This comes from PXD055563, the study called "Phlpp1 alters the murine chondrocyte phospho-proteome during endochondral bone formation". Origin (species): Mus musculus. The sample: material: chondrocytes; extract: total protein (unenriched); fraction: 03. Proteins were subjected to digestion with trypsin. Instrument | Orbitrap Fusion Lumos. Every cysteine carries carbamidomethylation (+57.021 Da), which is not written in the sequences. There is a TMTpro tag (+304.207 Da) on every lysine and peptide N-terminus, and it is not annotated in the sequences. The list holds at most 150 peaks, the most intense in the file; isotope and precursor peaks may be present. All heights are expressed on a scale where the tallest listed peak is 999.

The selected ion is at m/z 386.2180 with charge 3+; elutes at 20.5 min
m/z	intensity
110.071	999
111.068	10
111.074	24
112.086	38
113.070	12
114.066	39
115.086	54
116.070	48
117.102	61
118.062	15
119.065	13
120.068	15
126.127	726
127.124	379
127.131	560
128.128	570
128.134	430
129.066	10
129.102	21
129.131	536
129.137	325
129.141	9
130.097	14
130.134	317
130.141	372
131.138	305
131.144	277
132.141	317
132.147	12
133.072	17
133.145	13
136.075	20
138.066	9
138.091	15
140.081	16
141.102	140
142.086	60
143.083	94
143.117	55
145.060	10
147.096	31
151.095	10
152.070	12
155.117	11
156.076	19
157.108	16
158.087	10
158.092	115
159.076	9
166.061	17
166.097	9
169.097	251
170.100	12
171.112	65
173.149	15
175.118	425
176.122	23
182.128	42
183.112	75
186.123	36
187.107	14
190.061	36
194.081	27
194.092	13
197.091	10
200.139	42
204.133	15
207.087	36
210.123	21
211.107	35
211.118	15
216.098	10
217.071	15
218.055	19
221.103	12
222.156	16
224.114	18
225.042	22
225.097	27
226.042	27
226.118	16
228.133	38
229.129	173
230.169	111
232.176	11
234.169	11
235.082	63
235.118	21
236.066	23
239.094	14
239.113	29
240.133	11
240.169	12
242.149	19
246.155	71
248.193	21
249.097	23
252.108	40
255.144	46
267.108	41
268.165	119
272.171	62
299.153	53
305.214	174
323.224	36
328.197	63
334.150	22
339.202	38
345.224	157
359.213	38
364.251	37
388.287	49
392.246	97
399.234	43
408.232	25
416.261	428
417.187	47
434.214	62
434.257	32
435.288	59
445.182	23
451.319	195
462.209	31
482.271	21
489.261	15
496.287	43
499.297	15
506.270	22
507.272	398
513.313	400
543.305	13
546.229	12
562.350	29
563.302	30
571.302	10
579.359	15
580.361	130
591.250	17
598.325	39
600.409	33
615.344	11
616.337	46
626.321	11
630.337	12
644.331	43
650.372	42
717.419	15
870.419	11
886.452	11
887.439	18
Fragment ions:
175.118	y(1) +R
246.155	y(2) +A
345.224	y(3) +V
416.261	y(4) +A
513.313	y(5) +P
650.372	y(6) +H
392.246	b(1) +S
507.272	b(2) +D
644.331	b(3) +H
157.108	y(1)-H2O
158.092	y(1)-NH3
229.129	y(2)-NH3
328.197	y(3)-NH3
399.234	y(4)-NH3
496.287	y(5)-NH3
489.261	b(2)-H2O
626.321	b(3)-H2O
364.251	a(1)
616.337	a(3)
141.102	PA-CO internal
143.117	AV-CO internal
169.097	PA internal
171.112	AV internal
235.118	HP internal
242.149	AVA internal
268.165	PAV internal
339.202	PAVA internal
110.071	imm. H
112.086	imm. R-NH3
305.214	tag ion
126.127	tag reporter
127.124	tag reporter
127.131	tag reporter
128.128	tag reporter
128.134	tag reporter
129.131	tag reporter
129.137	tag reporter
129.141	tag reporter
130.134	tag reporter
130.141	tag reporter
131.138	tag reporter
131.144	tag reporter
132.141	tag reporter
132.147	tag reporter
133.145	tag reporter
111.074	imm. H M+1
170.100	PA internal M+1
176.122	y(1) M+1
Candidate: SDHPAVAR (0.99)
Chemical formula: C43[13C]7H82N14[15N]2O15
Mass error: +0.1 ppm
Bond coverage: 7 of 7
From protein: Platelet-derived growth factor receptor alpha (Pdgfra, P26618)
Organism: Mus musculus
Stretches of unproven order: none